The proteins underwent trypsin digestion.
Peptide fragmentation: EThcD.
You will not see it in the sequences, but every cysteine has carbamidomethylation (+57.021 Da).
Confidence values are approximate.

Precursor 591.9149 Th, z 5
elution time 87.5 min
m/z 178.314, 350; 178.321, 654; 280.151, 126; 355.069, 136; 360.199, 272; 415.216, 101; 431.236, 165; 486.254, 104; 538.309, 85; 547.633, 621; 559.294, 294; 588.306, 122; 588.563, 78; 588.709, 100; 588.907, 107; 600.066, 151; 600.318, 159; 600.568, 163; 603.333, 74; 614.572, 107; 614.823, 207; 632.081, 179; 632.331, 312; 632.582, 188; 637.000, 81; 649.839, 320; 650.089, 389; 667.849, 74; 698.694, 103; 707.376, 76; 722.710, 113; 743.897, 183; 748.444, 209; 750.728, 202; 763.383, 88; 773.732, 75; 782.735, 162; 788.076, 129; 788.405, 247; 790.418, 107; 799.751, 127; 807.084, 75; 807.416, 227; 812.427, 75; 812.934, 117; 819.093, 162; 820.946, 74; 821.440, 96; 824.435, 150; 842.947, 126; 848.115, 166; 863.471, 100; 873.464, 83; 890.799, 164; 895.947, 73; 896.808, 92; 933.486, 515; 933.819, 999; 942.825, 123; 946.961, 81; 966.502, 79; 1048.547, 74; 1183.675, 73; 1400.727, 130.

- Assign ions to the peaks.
  360.199 -> y3 +GQR, 431.236 -> y4 +A, 559.294 -> y6 +GA, 280.151 -> y6++, 763.383 -> y8 +GF, 415.216 -> z4, 486.254 -> z5 +A, 743.897 -> z16++, 812.427 -> z17++ +H, 637.000 -> z19+++ +RE, 698.694 -> z21+++ +AN, 807.084 -> z24+++ +LPD, 896.808 -> z27+++ +AVV, 750.728 -> b22+++, 799.751 -> b23+++ +F, 538.309 -> c5, 748.444 -> c7 +LP, 863.471 -> c8 +D, 1048.547 -> c10 +AN, 842.947 -> c15++, 600.318 -> c16+++ +N, 824.435 -> c24+++, 848.115 -> c25+++ +A, 890.799 -> c27+++ +AG, 933.486 -> c28+++ +Q, 649.839 -> b12-H2O++, 588.306 -> precursor-H2O^5, 812.934 -> z17++ M+1, 933.819 -> c28+++ M+1

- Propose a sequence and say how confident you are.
  NHAVVLPDANREHTLNALVGAGFGAAGQR
Assignment confidence: near certain

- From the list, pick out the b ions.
  b22 and b23.